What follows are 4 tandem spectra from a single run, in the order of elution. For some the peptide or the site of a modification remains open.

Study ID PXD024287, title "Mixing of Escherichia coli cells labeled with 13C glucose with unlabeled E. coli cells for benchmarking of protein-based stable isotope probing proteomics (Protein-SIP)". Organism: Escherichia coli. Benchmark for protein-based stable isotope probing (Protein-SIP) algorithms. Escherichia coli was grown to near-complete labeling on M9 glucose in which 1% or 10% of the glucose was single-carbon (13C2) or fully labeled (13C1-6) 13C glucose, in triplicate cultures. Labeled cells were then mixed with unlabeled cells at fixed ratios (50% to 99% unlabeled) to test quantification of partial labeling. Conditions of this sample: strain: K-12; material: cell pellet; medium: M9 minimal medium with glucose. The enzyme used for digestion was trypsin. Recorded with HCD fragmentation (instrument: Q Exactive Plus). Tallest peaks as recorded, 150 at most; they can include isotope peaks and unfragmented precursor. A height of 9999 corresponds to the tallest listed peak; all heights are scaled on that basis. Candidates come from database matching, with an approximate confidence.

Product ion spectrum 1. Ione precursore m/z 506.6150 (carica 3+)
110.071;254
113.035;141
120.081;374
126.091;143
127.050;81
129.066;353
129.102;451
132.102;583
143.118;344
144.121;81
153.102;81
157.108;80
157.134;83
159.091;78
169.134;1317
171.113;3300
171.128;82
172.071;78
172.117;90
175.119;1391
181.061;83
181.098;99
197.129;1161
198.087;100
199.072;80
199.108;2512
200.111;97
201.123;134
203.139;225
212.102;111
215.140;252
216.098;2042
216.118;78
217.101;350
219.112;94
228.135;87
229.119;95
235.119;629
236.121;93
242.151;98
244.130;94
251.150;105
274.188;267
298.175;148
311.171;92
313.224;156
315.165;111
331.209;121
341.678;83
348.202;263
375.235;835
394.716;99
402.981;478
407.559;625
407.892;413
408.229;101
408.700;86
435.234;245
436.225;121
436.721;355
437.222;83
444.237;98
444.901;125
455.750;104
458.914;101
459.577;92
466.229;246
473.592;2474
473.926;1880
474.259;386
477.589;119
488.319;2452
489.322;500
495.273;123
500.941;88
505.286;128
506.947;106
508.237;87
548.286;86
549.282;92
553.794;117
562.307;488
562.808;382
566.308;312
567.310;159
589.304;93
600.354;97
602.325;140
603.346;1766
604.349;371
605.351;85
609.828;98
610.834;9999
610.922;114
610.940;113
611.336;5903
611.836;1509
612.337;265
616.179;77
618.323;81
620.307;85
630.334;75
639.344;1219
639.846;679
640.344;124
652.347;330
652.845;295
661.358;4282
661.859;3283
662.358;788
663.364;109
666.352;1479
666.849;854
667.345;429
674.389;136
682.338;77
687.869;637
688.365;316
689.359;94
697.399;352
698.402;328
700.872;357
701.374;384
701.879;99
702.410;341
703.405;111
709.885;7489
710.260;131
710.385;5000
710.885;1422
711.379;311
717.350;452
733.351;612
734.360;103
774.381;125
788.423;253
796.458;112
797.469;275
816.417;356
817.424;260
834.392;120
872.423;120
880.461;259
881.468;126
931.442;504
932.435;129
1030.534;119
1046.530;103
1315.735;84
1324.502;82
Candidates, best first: not identified

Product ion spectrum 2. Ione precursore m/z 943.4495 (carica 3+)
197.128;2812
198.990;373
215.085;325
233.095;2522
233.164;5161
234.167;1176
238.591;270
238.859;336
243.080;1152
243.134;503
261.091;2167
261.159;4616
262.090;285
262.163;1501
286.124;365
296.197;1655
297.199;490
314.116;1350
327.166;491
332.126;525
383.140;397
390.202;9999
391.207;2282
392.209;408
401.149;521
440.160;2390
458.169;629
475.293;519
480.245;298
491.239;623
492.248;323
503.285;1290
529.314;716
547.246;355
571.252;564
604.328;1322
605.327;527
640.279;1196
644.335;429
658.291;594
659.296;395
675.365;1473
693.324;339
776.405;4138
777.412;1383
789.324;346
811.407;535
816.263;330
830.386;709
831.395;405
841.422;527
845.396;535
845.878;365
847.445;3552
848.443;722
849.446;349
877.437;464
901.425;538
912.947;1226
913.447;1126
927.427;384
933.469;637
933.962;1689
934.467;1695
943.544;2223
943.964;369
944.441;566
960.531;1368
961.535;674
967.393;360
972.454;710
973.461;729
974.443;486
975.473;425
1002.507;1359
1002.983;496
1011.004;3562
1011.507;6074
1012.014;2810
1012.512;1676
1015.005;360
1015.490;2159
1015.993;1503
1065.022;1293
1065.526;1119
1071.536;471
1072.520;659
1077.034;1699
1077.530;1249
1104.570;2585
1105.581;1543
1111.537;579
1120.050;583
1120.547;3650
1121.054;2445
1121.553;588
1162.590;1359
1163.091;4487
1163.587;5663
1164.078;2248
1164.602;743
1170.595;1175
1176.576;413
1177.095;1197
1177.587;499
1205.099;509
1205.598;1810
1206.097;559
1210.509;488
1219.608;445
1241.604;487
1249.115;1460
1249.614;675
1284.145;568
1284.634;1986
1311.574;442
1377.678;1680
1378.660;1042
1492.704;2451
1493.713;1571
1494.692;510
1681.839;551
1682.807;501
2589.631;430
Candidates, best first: {"EMASGLSMPVGFKN(+0.98)GTDGSLATAINAMR at M+1": "90%"}
From protein: Phospho-2-dehydro-3-deoxyheptonate aldolase, Tyr-sensitive (aroF, P00888)
Ion assignments: y4+ = 491.239, y5+ = 604.328, y6+ = 675.365, y7+ = 776.405, y8+ = 847.445, y9+ = 960.531, y11+ = 1104.570, y12+ = 1219.608, y14+ = 1377.678, y15+ = 1492.704, y18++ = 912.947, y20++ = 1011.004, y22++ = 1120.050, y23++ = 1176.576, y24++ = 1205.099, y26++ = 1284.145, b2+ = 261.091, b3+ = 332.126, y20-NH3++ = 1002.507, y22-NH3++ = 1111.537, b2-H2O+ = 243.080, b3-H2O+ = 314.116, b4-H2O+ = 401.149, b5-H2O+ = 458.169, b6-H2O+ = 571.252, b7-H2O+ = 658.291, b8-H2O+ = 789.324, a2+ = 233.095, internal PVGFK = 529.314, internal PVGFKN(+0.98) = 644.335, y5+ M+1 = 605.327, b7-H2O+ M+1 = 659.296, y7+ M+1 = 777.412, y8+ M+1 = 848.443, y8+ M+2 = 849.446, y18++ M+1 = 913.447, y9+ M+1 = 961.535, y20++ M+1 = 1011.507, y20++ M+2 = 1012.014, y20++ M+3 = 1012.512, y11+ M+1 = 1105.581, y22++ M+1 = 1120.547, y22++ M+2 = 1121.054, y22++ M+3 = 1121.553, y24++ M+1 = 1205.598, y24++ M+2 = 1206.097, y15+ M+1 = 1493.713

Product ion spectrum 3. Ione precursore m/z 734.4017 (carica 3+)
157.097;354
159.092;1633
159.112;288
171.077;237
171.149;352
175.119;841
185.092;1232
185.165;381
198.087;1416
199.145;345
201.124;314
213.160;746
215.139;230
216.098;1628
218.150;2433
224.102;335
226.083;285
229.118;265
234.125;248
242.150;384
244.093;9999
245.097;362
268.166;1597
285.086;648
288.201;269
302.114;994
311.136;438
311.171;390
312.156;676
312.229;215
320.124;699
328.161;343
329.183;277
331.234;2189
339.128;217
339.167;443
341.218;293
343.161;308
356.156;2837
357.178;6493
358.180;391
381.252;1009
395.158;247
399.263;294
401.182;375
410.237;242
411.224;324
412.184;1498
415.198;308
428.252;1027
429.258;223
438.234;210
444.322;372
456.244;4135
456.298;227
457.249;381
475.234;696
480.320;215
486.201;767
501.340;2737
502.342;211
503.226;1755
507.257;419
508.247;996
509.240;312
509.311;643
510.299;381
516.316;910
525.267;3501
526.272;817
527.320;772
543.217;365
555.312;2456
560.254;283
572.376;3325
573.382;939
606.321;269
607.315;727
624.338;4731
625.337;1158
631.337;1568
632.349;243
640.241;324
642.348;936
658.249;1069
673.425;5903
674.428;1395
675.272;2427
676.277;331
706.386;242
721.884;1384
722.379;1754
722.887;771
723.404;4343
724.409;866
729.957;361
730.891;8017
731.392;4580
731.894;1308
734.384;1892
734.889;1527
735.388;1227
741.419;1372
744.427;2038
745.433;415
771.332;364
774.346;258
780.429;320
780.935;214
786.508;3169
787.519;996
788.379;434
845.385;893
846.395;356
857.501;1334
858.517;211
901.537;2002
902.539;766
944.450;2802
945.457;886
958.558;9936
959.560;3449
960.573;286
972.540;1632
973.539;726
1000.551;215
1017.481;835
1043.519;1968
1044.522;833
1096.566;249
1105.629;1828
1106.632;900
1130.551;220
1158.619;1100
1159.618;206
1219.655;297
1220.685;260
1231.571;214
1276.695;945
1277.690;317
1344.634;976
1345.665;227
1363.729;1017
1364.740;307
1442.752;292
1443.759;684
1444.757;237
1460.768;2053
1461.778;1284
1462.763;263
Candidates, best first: {"N(+0.98)QLVVSVPSGNFGDLTAGLLAK": "95%"}
From protein: Threonine synthase (thrC, P00934)
Ion assignments: y2+ = 218.150, y3+ = 331.234, y4+ = 444.322, y5+ = 501.340, y6+ = 572.376, y7+ = 673.425, y8+ = 786.508, y9+ = 901.537, y10+ = 958.558, y11+ = 1105.629, y13+ = 1276.695, y14+ = 1363.729, y15+ = 1460.768, y15++ = 730.891, y16++ = 780.429, b2+ = 244.093, b3+ = 357.178, b4+ = 456.244, b5+ = 555.312, b6+ = 642.348, b7+ = 741.419, b11+ = 1096.566, y2-NH3+ = 201.124, y15-H2O+ = 1442.752, y15-NH3+ = 1443.759, y15-H2O++ = 721.884, y15-NH3++ = 722.379, b2-H2O+ = 226.083, b3-H2O+ = 339.167, b4-H2O+ = 438.234, b6-H2O+ = 624.338, b7-H2O+ = 723.404, a2+ = 216.098, a3+ = 329.183, a4+ = 428.252, a5+ = 527.320, internal PS-CO = 157.097, internal VV-CO = 171.149, internal PS = 185.092, internal LV-CO = 185.165, internal VV = 199.145, internal LV = 213.160, internal LT = 215.139, internal DL = 229.118, internal QL = 242.150, internal LVV = 312.229, internal FGD = 320.124, internal QLV = 341.218, internal PSGN = 356.156, internal LVVS = 399.263, internal PSGNF = 503.226, b2+ M+1 = 245.097, b3+ M+1 = 358.180, a4+ M+1 = 429.258, b4+ M+1 = 457.249, y5+ M+1 = 502.342, y6+ M+1 = 573.382, b6-H2O+ M+1 = 625.337, y7+ M+1 = 674.428, y15-NH3++ M+1 = 722.887, b7-H2O+ M+1 = 724.409, y15++ M+1 = 731.392, y15++ M+2 = 731.894, y16++ M+1 = 780.935, y8+ M+1 = 787.519, y9+ M+1 = 902.539, y10+ M+1 = 959.560, y11+ M+1 = 1106.632, y13+ M+1 = 1277.690, y14+ M+1 = 1364.740, y15-NH3+ M+1 = 1444.757, y15+ M+1 = 1461.778

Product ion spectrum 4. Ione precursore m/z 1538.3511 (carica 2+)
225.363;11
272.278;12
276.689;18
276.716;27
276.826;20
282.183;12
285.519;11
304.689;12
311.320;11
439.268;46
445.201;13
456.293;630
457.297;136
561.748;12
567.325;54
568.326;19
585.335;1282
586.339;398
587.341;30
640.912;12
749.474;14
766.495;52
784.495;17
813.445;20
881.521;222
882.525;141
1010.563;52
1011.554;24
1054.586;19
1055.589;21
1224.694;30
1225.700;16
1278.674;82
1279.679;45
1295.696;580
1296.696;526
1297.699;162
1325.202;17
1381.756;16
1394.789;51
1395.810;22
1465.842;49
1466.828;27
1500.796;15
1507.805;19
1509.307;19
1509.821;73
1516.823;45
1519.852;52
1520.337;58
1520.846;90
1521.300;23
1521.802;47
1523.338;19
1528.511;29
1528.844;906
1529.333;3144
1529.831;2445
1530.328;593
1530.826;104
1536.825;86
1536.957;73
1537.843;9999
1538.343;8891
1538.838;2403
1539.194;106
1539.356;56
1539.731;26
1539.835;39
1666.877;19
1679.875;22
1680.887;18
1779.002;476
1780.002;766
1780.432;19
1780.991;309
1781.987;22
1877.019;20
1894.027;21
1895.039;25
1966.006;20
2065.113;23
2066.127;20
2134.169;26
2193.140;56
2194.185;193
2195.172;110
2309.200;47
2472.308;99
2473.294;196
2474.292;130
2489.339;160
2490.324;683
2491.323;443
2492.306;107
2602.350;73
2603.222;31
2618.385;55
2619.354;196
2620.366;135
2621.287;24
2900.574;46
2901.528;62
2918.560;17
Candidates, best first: {"QIALALRDEVADLEAAGIGIIQIDEPALR at M+2": "90%"}
From protein: 5-methyltetrahydropteroyltriglutamate--homocysteine methyltransferase (metE, Q8X8L5)
Ion assignments: y4+ = 456.293, y5+ = 585.335, y7+ = 813.445, y9+ = 1054.586, y11+ = 1224.694, y13+ = 1394.789, y14+ = 1465.842, y17+ = 1779.002, y18+ = 1894.027, b7+ = 766.495, b8+ = 881.521, b9+ = 1010.563, b12+ = 1295.696, b24+ = 2489.339, b25+ = 2618.385, y4-NH3+ = 439.268, y5-H2O+ = 567.325, y15-NH3+ = 1519.852, y18-NH3+ = 1877.019, b7-NH3+ = 749.474, b12-NH3+ = 1278.674, precursor-NH3++ = 1528.844, internal PAL = 282.183, y4+ M+1 = 457.297, y5-H2O+ M+1 = 568.326, y5+ M+1 = 586.339, y5+ M+2 = 587.341, b8+ M+1 = 882.525, y9+ M+1 = 1055.589, y11+ M+1 = 1225.700, b12-NH3+ M+1 = 1279.679, b12+ M+1 = 1296.696, b12+ M+2 = 1297.699, y15-NH3+ M+1 = 1520.846, precursor-NH3++ M+1 = 1529.333, precursor-NH3++ M+2 = 1529.831, precursor-NH3++ M+3 = 1530.328, y17+ M+1 = 1780.002, y17+ M+2 = 1780.991, y17+ M+3 = 1781.987, y18+ M+1 = 1895.039, b24+ M+1 = 2490.324, b24+ M+2 = 2491.323, b24+ M+3 = 2492.306